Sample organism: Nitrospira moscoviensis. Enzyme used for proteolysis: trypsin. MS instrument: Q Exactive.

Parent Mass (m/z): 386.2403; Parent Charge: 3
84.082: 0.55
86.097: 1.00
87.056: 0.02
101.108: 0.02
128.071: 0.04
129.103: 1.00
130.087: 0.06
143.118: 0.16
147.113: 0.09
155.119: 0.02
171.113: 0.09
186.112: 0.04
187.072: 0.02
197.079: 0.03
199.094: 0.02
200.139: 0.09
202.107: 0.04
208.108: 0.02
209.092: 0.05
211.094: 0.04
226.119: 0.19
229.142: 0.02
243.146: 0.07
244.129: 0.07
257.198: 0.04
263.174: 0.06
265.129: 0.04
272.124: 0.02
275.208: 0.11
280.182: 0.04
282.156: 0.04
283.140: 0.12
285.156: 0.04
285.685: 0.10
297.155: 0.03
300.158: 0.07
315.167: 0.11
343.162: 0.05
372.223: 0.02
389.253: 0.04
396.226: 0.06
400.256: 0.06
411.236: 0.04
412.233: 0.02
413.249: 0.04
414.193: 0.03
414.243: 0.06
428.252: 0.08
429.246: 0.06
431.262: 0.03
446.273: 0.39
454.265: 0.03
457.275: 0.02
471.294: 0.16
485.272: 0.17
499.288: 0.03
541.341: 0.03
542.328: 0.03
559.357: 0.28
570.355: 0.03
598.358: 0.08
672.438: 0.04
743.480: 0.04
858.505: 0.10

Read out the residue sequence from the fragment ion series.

In neutral form, the 3+ precursor at m/z 386.2403 has a mass of 1155.699 Da.

y series from the C-terminal end, starting value H2O + H+ (19.018):
y1 147.113: +128.095 = K
y2 275.208: +128.095 = K
y3 389.253: +114.045 = N
y4 446.273: +57.020 = G
y5 559.357: +113.084 = L/I
y6 672.438: +113.081 = L/I
y7 743.480: +71.042 = A
y8 858.505: +115.025 = D
Last y ion to whole peptide (MH+): 298.20 = an unread stretch

Beginning at a proton (1.007), read the b ions from the N-terminus:
b2 171.113: +170.106 = a mass that would fit A + V, or G + L/I
b(n) 485.272: +314.159 = a mass that would fit K + W
b(n) 598.358: +113.086 = L/I

b 171.113 plus y 858.505 differs from the neutral mass plus two protons by 128.10 = K

Partial sequence: [170.106]KDALLGNKK. Each L may be isoleucine.

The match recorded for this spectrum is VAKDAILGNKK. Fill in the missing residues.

170.106 Da is VA, whose residues add up to 170.106.
Its calculated mass is 1155.698 Da, and the precursor gives 1155.699.

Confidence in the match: 99%
Marked peaks:
  86.10 L/I immonium
  129.10 y1-H2O
  84.08 K-NH3 immonium
  446.27 y4
  559.36 y5
  485.27 b5
  143.12 a2
  275.21 y2
  315.17 int(AKD)
  858.51 y8
  200.14 int(AK)
  147.11 y1
  171.11 b2
  428.25 int(KDAI)
  598.36 b6
  300.16 int(DAI)
  243.15 int(NK)
  244.13 int(KD)
  396.23 b4-H2O
  429.25 y4-NH3
  130.09 y1-NH3
  285.16 int(LGN)
  672.44 y6
  389.25 y3
  257.20 y2-H2O
  280.18 y5++
  413.25 int(LGNK)
  743.48 y7
  542.33 y5-NH3
  457.28 a5
  187.07 int(DA)
  87.06 N immonium
  101.11 K immonium
  372.22 y3-NH3